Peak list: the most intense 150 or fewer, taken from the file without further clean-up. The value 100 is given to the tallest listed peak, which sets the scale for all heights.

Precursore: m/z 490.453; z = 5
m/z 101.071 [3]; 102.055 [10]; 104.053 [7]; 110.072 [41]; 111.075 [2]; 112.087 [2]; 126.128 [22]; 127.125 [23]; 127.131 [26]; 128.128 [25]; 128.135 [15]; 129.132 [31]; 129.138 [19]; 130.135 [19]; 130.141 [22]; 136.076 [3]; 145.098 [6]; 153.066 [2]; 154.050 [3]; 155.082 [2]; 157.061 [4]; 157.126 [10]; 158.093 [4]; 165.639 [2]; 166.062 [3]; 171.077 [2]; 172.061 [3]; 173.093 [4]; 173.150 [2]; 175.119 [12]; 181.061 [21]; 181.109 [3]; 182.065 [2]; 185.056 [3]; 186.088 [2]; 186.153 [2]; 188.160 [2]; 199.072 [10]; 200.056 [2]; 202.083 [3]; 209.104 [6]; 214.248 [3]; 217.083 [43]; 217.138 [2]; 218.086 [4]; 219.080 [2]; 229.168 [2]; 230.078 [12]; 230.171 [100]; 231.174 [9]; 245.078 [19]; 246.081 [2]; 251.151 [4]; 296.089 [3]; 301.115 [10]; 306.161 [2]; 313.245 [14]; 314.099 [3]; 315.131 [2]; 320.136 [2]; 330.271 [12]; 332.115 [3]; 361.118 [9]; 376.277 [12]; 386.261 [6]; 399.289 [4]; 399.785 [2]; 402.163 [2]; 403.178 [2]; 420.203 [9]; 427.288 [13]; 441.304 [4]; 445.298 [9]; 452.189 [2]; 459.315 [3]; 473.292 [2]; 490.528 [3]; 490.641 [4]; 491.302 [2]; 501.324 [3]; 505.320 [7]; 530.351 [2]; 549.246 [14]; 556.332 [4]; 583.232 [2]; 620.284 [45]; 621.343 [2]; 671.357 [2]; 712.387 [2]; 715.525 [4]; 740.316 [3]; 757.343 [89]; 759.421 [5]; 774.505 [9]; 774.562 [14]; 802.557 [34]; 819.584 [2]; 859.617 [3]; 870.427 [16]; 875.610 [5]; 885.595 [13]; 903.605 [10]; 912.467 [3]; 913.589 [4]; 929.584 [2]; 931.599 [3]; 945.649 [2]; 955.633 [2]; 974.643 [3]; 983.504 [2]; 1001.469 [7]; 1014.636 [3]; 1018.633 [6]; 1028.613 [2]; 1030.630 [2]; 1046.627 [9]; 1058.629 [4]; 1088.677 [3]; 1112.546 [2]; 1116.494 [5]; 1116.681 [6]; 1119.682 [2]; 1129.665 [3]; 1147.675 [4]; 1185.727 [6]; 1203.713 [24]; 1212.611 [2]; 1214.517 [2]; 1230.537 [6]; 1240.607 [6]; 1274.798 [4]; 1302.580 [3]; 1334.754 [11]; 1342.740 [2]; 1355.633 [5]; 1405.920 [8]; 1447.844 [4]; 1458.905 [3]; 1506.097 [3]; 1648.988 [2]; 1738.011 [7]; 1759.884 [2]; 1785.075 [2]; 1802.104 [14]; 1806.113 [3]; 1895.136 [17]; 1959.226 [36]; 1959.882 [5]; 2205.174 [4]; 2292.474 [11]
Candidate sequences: {"DESK[+229.1629]K[+229.1629]TANDMIHAENMR": "99%"}
PTMs: a TMT 6/10/11-plex tag on K4 and a TMT 6/10/11-plex tag on K5; Chemical formula: C95[13C]8H172N28[15N]2O34S2; Explained intensity: 59%; From protein: Moesin (MSN, P26038); Neutral mass: 2447.229 Da
Interpreted peaks: imm(E) = 102.055, imm(M) = 104.053, imm(H) = 110.072, imm(H) isotope = 111.075, imm(R-17) = 112.087, reporter = 126.128, reporter = 127.125, reporter = 127.131, reporter = 128.128, reporter = 128.135, reporter = 129.132, reporter = 129.138, reporter = 130.135, reporter = 130.141, y1-17 = 158.093, y1 = 175.119, a2 = 217.083, a2 isotope = 218.086, cleaved tag = 230.171, cleaved tag isotope = 231.174, b2 = 245.078, b2 isotope = 246.081, internal AND = 301.115, y2 = 306.161, b3-18 = 314.099, internal AEN = 315.131, internal NDM = 361.118, internal TAND = 402.163, y3-17 = 403.178, y3 = 420.203, internal HAEN = 452.189, internal K[+229.1629]TA = 530.351, y4 = 549.246, y5 = 620.284, b4-18 = 671.357, y6-17 = 740.316, y6 = 757.343, internal SK[+229.1629]K[+229.1629] = 802.557, y7 = 870.427, internal SK[+229.1629]K[+229.1629]T = 903.605, internal ESK[+229.1629]K[+229.1629] = 931.599, y8 = 1001.469, a5 = 1018.633, b5-18 = 1028.613, b5 = 1046.627, y9 = 1116.494, a6 = 1119.682, b6-18 = 1129.665, b6 = 1147.675, y10 = 1230.537, y13 = 1759.884

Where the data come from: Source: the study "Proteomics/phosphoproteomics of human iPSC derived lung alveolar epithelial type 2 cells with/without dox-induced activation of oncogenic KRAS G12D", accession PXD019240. The sample under study is from Homo sapiens. Sample conditions: strain: iPSC line with NKX2-1 GFP and SFTPC tdTomato reporters; material: iPSC-derived alveolar epithelial type 2 cells; genotype: doxycycline-inducible KRAS G12D in AAVS1; extract: whole proteome; tmt mix: doxycycline vs vehicle. Cleaved with trypsin. The instrument used was Q Exactive HF-X. These are deconvoluted peaks, so an ion of higher charge, the precursor included, can appear at its 1+ m/z.